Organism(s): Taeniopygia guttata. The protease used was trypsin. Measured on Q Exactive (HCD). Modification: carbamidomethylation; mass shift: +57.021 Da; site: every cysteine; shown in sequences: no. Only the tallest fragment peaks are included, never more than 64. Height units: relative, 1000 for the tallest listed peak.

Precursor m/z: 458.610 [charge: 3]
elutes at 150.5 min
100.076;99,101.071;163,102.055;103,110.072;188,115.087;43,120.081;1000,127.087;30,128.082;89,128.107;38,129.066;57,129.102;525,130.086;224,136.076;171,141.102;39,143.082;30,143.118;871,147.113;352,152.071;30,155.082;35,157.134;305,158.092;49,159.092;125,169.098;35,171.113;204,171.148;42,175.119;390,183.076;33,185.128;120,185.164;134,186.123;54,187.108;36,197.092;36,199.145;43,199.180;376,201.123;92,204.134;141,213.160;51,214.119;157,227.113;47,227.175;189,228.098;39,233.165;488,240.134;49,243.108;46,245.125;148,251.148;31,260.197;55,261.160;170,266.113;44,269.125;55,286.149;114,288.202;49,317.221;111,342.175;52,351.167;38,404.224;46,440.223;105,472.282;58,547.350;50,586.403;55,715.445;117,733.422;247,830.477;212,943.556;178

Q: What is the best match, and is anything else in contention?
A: GLFIIDEKGILR
Assignment confidence: 0.99

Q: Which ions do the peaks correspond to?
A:
mz,ion
102.055,E immonium
120.081,F immonium
143.118,a2
158.092,y1-NH3
171.113,b2
175.119,y1
288.202,y2
472.282,y8^2
586.403,y5
715.445,y6
830.477,y7
943.556,y8

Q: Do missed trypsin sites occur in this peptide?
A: Yes, 1: after K8.